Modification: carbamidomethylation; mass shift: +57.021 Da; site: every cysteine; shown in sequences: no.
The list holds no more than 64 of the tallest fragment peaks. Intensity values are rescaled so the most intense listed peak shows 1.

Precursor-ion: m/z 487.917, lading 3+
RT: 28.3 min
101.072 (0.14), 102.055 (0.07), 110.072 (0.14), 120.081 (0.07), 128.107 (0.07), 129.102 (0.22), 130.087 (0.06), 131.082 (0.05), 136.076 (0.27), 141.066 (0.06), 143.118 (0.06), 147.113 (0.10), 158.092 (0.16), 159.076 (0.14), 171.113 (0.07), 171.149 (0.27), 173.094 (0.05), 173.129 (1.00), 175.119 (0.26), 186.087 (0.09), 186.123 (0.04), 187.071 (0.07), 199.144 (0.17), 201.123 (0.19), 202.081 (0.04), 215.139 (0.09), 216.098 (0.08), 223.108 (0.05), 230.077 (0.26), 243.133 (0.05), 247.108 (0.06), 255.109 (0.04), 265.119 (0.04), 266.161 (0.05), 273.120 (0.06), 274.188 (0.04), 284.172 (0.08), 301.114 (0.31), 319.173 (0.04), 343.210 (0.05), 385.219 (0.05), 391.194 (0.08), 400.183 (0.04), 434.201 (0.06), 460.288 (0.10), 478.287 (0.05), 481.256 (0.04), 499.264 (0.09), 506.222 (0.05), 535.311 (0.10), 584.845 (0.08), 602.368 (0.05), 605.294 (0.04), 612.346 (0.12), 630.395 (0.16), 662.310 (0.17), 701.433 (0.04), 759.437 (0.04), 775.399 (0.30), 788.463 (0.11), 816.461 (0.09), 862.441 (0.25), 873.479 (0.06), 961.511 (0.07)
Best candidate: TVNDAVSYINTHK, 0.99
Modified residues: none | Formula: C63H100N18O22 | Calculated monoisotopic mass: 1460.7260 Da | Bond coverage: 8 of 12 | Protein: Acyl carrier protein (acpP, Q1D342) | Neutral mass: 1460.729 Da | Order taken from the database: T1-V2, N3-A5, S7-Y8
Matched peaks: 147.113 y1, 284.172 y2, 385.219 y3, 499.264 y4, 612.346 y5, 862.441 y7, 961.511 y8, 481.256 y8++, 201.123 b2, 129.102 y1-H2O, 130.087 y1-NH3, 266.161 y2-H2O, 173.129 a2, 301.114 internal NDA, 400.183 internal VNDA, 110.072 immonium H, 136.076 immonium Y

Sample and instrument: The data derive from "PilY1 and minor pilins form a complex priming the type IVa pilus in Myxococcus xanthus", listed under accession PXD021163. organism=Myxococcus xanthus DK 1622. Protease used: trypsin. Measurements were performed with Q Exactive as the instrument.